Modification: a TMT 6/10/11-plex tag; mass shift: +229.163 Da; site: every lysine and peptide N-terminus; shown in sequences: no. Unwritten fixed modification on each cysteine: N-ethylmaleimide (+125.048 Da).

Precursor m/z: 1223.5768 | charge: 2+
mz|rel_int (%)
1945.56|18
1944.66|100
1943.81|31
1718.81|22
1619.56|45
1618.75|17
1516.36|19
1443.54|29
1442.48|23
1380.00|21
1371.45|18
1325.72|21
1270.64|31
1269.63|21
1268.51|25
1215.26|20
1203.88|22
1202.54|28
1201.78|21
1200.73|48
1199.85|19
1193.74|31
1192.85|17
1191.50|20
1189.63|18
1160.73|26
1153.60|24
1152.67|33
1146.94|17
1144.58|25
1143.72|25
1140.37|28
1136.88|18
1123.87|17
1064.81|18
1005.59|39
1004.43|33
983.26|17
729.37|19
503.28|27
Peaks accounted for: 503.28 = b3 | 729.37 = b5 | 1004.43 = y8 | 1143.72 = b8 | 1371.45 = b9 | 1442.48 = b10 | 1618.75 = y12 | 1943.81 = y15
Top hit: GSEPEVSCCAPWFQSALR (prob. 0.90)
Explained intensity: 18%; Cleavages seen: 6 of 17; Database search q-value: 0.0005; From protein: Spatacsin (Spg11, Q3UHA3); Residues: 344-361

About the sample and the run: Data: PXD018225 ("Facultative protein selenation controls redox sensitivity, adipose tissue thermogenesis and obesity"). In terms of species, the sample is from Mus musculus. Proteins were subjected to digestion with trypsin. MS instrument: LTQ Orbitrap Velos | fragmentation: CID. The fragment scans are low resolution (about ±0.5 m/z).